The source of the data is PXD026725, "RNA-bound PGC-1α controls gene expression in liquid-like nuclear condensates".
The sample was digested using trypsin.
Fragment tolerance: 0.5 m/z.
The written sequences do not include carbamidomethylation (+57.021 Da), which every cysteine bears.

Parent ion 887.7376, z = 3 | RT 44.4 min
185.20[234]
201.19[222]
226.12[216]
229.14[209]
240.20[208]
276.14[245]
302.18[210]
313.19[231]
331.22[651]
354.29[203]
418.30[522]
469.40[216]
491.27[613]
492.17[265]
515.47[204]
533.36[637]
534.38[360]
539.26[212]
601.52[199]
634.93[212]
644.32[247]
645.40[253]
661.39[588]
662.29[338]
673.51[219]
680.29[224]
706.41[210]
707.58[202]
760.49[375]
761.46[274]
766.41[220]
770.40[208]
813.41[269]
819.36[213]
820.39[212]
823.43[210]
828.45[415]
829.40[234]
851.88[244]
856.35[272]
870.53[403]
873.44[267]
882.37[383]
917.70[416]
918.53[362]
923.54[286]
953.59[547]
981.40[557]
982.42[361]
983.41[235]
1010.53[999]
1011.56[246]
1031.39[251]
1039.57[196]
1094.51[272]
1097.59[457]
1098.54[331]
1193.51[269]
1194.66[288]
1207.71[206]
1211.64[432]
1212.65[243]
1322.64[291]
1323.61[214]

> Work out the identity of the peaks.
{"331.22": "y3", "418.30": "y4", "533.36": "y5", "661.39": "y6", "760.49": "y7", "923.54": "y8", "1010.53": "y9", "1097.59": "y10", "1211.64": "y11", "276.14": "b2", "680.29": "b5", "981.40": "b8", "491.27": "b8^2", "1094.51": "b9", "1322.64": "b11", "313.19": "y3-H2O", "644.32": "y6-NH3", "1193.51": "y21^2 or b10", "982.42": "b8+i", "1011.56": "y9+i", "1098.54": "y10+i", "1212.65": "y11+i", "1323.61": "b11+i"}

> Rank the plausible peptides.
1. M[Oxidation]QKEFGEDLVEQNSSYVQDSPSK (99%)

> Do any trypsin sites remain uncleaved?
The enzyme failed to cut after K3, giving a count of 1.

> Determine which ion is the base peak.
m/z 1010.53 = y9; the last 9 residues (SYVQDSPSK), charge 1+.

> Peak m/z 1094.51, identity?
The ion at m/z 1094.51 is b9, corresponding to the first 9 residues (MQKEFGEDL), charge 1+.

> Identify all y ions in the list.
y3, y4, y5, y6, y7, y8, y9, y10 and y11.